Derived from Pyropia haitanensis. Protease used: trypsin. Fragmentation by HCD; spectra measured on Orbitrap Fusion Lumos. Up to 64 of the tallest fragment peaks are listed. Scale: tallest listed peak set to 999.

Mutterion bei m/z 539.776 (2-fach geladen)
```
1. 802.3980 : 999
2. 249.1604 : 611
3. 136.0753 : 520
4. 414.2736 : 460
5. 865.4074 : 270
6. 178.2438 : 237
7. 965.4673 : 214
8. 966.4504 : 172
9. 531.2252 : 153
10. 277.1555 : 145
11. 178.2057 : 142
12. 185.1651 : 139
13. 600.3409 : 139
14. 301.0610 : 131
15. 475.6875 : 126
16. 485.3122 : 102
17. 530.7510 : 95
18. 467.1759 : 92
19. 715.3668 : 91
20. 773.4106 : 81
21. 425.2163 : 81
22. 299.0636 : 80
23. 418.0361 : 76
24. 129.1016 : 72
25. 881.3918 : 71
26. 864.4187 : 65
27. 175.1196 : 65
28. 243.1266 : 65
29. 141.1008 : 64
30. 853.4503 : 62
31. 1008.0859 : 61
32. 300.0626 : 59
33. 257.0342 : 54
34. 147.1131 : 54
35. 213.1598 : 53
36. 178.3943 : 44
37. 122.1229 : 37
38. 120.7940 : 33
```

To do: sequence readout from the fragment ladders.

For the precursor at m/z 539.776 in charge state 2+, the neutral mass is 1077.537 Da.

The y ladder begins at 19.018 (water plus a proton) and is read from the C-terminus:
y1 147.1131: +128.0953 = K
y? 414.2736: +267.1605 = a gap (residues unknown)
y? 485.3122: +71.0386 = A
y? 600.3409: +115.0287 = D
y? 715.3668: +115.0259 = D
y? 802.3980: +87.0312 = S
y? 965.4673: +163.0693 = Y
Final y -> MH+: 113.08 = L/I

Sequence with mass gaps: LYSDDA<gap 267.1605>K. L stands for leucine or isoleucine, which have the same mass.

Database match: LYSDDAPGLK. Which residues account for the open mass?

267.1605 = PGL (calculated 267.158)
Its calculated mass is 1077.534 Da, and the precursor gives 1077.537.

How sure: almost certain
What each peak is: 802.3980: y8; 249.1604: a2; 136.0753: imm(Y); 414.2736: y4; 965.4673: y9; 277.1555: b2; 600.3409: y6; 485.3122: y5; 715.3668: y7; 129.1016: y1-H2O; 147.1131: y1